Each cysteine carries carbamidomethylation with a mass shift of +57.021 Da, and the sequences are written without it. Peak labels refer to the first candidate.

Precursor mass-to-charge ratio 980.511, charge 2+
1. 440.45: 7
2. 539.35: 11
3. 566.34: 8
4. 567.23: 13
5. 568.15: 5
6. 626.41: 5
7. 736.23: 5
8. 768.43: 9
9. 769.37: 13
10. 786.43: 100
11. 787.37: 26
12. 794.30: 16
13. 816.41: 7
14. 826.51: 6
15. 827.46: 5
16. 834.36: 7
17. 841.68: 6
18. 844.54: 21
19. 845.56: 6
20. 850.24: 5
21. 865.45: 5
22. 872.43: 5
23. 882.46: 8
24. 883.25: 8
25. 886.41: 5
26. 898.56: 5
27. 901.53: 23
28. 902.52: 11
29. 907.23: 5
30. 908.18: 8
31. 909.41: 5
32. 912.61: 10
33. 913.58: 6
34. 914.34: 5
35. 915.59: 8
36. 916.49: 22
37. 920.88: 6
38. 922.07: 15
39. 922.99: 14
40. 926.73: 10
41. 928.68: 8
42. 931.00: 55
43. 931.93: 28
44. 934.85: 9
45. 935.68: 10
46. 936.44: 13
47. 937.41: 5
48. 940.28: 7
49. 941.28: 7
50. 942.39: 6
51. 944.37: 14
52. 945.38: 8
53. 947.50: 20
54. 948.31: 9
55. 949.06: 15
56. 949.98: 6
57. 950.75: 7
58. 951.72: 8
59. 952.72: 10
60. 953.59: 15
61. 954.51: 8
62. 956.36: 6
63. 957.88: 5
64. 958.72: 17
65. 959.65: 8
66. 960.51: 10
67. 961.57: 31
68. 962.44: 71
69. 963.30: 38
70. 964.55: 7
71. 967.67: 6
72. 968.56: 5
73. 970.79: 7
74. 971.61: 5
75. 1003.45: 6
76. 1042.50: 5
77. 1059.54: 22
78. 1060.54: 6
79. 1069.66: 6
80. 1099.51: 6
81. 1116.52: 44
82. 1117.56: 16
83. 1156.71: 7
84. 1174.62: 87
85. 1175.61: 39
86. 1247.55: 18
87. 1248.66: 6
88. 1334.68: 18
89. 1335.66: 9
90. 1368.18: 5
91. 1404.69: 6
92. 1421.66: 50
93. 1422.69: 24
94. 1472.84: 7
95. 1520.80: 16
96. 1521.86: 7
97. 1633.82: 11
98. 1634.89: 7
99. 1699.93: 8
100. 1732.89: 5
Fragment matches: b4+ = 440.45, b5+ = 539.35, b6+ = 626.41, y7-H2O+ = 768.43, y7-NH3+ = 769.37, y7+ = 786.43, y7+ isotope = 787.37, b8-H2O+ = 826.51, b8+ = 844.54, b8+ isotope = 845.56, b9+ or y8+ = 901.53, y18++ = 916.49, y10+ = 1059.54, y10+ isotope = 1060.54, y11-NH3+ = 1099.51, y11+ = 1116.52, y11+ isotope = 1117.56, b12-H2O+ = 1156.71, b12+ = 1174.62, b12+ isotope = 1175.61, y12+ = 1247.55, y12+ isotope = 1248.66, y13+ = 1334.68, y13+ isotope = 1335.66, y14-NH3+ = 1404.69, y14+ = 1421.66, y14+ isotope = 1422.69, b15+ = 1472.84, y15+ = 1520.80, y15+ isotope = 1521.86, y16+ = 1633.82, y16+ isotope = 1634.89, b17+ = 1699.93, y17+ = 1732.89
Call: KVVLVSSMGGTDPSNNLNK - very high
Mods: none; Share of listed intensity explained: 48%; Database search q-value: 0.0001; Species: Chlamydomonas reinhardtii; Measured neutral mass: 1959.007 Da; Order taken from the database: G10-D12, P13-N15, N16-L17, N18-K19

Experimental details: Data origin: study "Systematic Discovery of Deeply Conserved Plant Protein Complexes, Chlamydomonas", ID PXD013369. Source organism: Chlamydomonas reinhardtii. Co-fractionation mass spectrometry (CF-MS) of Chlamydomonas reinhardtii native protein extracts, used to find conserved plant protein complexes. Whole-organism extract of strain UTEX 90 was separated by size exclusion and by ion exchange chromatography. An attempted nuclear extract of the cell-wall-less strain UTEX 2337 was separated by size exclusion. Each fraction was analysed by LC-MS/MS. The sample: run type: fraction series; material: whole cells; fraction: 50. Proteolysis was carried out with trypsin. The peptide ions were fragmented by CID. Expect fragment mass errors of up to 0.5 m/z.